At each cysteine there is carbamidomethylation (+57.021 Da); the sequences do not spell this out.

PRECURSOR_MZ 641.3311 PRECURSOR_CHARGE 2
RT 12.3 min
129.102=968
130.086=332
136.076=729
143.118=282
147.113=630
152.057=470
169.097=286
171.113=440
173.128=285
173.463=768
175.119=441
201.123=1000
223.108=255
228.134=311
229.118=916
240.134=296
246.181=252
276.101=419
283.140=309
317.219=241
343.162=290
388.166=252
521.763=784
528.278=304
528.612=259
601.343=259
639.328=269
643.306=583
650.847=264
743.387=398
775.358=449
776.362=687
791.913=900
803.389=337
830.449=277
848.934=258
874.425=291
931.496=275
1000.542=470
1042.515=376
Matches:
  SLVEHQGENLR	0.15
  SHGGSHGIRAFR	0.15
Observed mass: 1280.648 Da
Explained peaks (best match): 173.13 = a2, 175.12 = y1, 201.12 = b2

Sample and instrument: Fecal and culture pellets lysed in SDS/DTT with sonication, TCA/acetone precipitation, urea resolubilisation, iodoacetamide alkylation, FASP trypsin digestion, desalting; spike-in mixes analysed by nanoLC-MS/MS (XSelect CSH C18) on Orbitrap Fusion in DDA mode. Proteolysis: trypsin. Peptides were fragmented with HCD and the spectra were recorded on Orbitrap Fusion.